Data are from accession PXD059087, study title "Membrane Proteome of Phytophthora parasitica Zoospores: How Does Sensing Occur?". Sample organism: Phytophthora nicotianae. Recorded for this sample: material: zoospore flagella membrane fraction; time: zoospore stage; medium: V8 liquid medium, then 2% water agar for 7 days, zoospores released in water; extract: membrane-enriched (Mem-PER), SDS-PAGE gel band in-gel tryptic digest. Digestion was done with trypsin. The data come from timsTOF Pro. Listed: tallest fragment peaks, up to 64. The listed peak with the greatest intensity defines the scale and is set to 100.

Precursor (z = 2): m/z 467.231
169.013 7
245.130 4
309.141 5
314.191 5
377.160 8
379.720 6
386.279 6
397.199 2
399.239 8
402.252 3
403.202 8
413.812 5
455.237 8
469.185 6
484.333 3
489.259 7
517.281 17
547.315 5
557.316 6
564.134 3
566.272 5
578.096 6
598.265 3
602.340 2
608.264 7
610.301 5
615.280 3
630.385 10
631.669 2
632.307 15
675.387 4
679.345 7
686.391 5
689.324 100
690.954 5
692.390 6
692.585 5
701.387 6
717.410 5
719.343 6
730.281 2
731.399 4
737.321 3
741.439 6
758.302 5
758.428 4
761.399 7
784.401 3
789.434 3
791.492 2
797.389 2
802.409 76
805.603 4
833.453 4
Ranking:
#1 MLGDDGAVR | 99%
Modified residues: none; Elemental formula: C37H64N12O14S; Matched intensity: 49%; Neutral mass: 932.447 Da
Ion assignments: 245.130 (b2), 402.252 (y4), 517.281 (y5), 615.280 (y6-NH3), 632.307 (y6), 689.324 (y7), 784.401 (y8-H2O), 802.409 (y8)